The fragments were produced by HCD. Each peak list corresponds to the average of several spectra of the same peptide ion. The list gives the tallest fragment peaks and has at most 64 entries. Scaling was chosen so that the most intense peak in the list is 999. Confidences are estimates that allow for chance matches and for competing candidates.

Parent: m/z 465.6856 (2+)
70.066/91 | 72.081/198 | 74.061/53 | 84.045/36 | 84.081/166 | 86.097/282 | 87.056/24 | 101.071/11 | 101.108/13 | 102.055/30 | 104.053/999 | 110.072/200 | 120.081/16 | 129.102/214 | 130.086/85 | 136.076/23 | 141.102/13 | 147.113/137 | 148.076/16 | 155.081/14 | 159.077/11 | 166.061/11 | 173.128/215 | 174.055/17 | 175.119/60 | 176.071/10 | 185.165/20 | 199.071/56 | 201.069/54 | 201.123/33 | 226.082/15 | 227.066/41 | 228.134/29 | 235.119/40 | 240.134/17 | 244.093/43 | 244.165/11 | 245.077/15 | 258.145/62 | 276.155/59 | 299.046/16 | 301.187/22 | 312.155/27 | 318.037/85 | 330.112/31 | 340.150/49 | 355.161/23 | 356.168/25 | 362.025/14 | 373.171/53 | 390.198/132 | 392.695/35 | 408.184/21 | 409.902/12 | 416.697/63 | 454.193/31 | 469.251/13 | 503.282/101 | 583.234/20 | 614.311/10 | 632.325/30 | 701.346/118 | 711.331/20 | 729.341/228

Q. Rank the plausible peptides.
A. MS(ph)ELNEK
Confidence: firm, 99%
Not ruled out: none

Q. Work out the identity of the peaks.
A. 84.045 -> Imm-E-H2O; 84.081 -> Imm-K-NH3; 86.097 -> Imm-L/I; 87.056 -> Imm-N; 101.108 -> Imm-K; 102.055 -> Imm-E; 104.053 -> Imm-M; 129.102 -> y1-H2O; 130.086 -> y1-NH3; 147.113 -> y1; 201.069 -> b2-H3PO4; 226.082 -> internal-NE-H2O; 228.134 -> internal-LN; 244.093 -> internal-NE; 258.145 -> y2-H2O; 276.155 -> y2; 299.046 -> b2; 330.112 -> b3-H3PO4; 373.171 -> y3-NH3; 390.198 -> y3; 416.697 -> prec-H3PO4++; 503.282 -> y4; 614.311 -> y5-H2O; 632.325 -> y5; 701.346 -> y6-H3PO4

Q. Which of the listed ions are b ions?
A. b2.

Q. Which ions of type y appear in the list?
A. y1, y2, y3, y4 and y5.

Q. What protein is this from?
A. Formate acetyltransferase 1 (pflB, P09373), residues 1 to 7.

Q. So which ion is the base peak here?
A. Ion Imm-M is the peak at m/z 104.053: the immonium ion of methionine.